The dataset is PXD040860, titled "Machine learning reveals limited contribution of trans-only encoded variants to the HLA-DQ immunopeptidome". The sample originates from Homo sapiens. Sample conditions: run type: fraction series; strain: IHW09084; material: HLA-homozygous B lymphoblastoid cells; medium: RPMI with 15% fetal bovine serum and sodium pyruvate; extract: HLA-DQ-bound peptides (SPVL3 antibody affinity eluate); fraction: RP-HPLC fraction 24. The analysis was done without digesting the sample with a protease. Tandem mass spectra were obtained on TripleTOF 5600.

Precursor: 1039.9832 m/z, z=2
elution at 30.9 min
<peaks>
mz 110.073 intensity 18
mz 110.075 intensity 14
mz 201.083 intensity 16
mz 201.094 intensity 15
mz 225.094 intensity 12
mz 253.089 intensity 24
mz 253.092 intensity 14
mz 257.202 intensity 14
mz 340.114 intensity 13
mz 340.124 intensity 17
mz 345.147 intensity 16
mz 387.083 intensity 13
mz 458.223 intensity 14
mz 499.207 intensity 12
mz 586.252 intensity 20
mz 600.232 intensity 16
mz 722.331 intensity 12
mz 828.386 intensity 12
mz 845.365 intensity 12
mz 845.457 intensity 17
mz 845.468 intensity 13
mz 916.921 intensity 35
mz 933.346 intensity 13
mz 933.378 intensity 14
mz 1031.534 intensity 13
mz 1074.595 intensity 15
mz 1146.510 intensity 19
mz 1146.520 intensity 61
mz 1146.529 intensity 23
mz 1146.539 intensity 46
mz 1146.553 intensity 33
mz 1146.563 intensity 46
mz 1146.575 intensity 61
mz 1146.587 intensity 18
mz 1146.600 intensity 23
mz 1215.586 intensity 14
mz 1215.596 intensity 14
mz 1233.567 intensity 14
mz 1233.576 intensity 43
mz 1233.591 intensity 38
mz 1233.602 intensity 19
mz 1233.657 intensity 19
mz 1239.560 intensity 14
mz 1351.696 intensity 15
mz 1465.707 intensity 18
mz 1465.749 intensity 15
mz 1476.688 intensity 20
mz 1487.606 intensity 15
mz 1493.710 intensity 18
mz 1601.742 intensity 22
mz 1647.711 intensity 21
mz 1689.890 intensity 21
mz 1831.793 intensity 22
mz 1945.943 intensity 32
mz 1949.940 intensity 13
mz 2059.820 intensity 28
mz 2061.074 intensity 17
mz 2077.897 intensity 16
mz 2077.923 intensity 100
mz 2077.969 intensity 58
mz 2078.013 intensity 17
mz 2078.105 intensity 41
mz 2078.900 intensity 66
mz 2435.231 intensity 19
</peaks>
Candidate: EAIFLRDWDSPYSHDLD
Certainty: probable, 90%
Mods: none
Elemental formula: C94H131N23O31
Monoisotopic mass: 2077.9381 Da
Precursor error: +6.6 ppm
Bond coverage: 10 of 16
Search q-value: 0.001
Source protein: 5'-3' exonuclease PLD3 (PLD3, Q8IV08)
Observed mass: 2077.952 Da
Residues the ladder does not order: I3-D7, P11-Y12, H14-D15
Identified fragments: {"110.073": "Imm-H", "201.083": "b2", "340.124": "int SHD", "499.207": "y4", "586.252": "y5", "845.457": "b7", "916.921": "b15++", "933.378": "y8", "1031.534": "b8", "1146.553": "b9", "1215.586": "b10-H2O", "1233.591": "b10", "1465.707": "a12", "1476.688": "b12-NH3", "1487.606": "y12-H2O", "1493.710": "b12", "1945.943": "b16", "1949.940": "y16"}